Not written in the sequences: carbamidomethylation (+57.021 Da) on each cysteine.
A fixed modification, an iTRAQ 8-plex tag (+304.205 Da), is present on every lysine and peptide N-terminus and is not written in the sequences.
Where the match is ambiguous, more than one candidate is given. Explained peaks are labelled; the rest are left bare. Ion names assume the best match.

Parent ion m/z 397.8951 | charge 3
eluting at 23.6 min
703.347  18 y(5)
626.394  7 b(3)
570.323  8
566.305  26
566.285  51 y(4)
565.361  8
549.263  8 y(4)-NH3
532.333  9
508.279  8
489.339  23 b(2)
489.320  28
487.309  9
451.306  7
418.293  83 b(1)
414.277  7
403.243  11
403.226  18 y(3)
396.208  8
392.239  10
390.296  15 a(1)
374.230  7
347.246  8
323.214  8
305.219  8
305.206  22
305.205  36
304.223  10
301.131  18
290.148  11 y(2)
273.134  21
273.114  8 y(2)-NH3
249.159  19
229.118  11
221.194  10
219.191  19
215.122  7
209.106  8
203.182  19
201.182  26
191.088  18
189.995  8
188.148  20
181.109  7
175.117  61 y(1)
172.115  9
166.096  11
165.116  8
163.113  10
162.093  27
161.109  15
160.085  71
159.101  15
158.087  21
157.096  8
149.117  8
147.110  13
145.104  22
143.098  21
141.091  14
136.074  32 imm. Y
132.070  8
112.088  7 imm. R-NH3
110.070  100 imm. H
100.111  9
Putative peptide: LAHYIDR [good, 95%] or IAHYLDR [speculative, 5%]
Mods: only the fixed ones; Precursor mass error: -6.7 ppm; Intensity explained: 37%; Measured neutral mass: 1190.663 Da; Residues whose order the peaks leave open: none

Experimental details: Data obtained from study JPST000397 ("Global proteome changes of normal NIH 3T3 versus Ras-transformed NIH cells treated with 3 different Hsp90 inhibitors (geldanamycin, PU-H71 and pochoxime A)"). The specimen is from Mus musculus. Recorded for this sample: material: cultured fibroblast cells; time: 24 h treatment; medium: DMEM with 10% fetal bovine serum; mixed in run: normal NIH-3T3 and Ras-transformed NIH-3T3 cells treated with vehicle (DMSO), geldanamycin, PU-H71 or pochoxime A. Proteins were digested with trypsin. Instrument for these spectra: TripleTOF 5600.